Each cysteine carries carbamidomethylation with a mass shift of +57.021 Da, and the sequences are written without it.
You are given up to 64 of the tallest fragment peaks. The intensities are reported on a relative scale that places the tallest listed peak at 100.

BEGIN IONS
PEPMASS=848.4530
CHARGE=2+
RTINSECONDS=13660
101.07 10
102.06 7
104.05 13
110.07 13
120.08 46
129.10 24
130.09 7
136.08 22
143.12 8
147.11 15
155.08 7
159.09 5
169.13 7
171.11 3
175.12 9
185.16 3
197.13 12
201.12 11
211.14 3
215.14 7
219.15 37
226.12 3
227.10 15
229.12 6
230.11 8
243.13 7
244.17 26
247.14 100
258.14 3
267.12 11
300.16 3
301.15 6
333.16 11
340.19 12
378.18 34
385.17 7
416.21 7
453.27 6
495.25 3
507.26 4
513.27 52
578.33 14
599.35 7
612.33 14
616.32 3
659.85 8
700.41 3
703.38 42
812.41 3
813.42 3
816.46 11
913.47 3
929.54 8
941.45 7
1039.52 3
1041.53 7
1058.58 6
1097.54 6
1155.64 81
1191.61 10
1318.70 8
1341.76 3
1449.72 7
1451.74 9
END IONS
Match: VFMYPELLPVCSLK
Match confidence: 90%
Mods: only the fixed ones | Chemical formula: C80H126N16O20S2 | Share of listed intensity explained: 67% | Cleavages seen: 9 of 13 | Observed mass: 1694.891 Da
Interpreted peaks:
147.11 → y1
507.26 → y4
703.38 → y6
816.46 → y7
929.54 → y8
1058.58 → y9
1155.64 → y10
578.33 → y10++
1318.70 → y11
659.85 → y11++
1449.72 → y12
247.14 → b2
378.18 → b3
129.10 → y1-H2O
130.09 → y1-NH3
219.15 → a2
169.13 → int PV-CO
197.13 → int PV
201.12 → int SL
211.14 → int LP
215.14 → int EL-CO
227.10 → int PE
243.13 → int EL
340.19 → int PEL
453.27 → int PELL
102.06 → imm. E
104.05 → imm. M
120.08 → imm. F
136.08 → imm. Y
Probable second peptide in the scan: TQASQVQGLGSLEEAVEALDPPGDK, 3+, precursor 847.09. Ions: b2 230.11, b3 301.15, y4 416.21, y5 513.27, y8 812.41, b9 913.47, y9 941.45

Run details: Biological source: Homo sapiens. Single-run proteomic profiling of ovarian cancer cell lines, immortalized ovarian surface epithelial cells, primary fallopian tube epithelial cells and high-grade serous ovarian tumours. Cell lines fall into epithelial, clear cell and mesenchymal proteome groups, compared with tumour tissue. Sample details: material: cell line; strain: TOV112DR. Peptides were produced with trypsin as the protease. Fragmentation was done with HCD.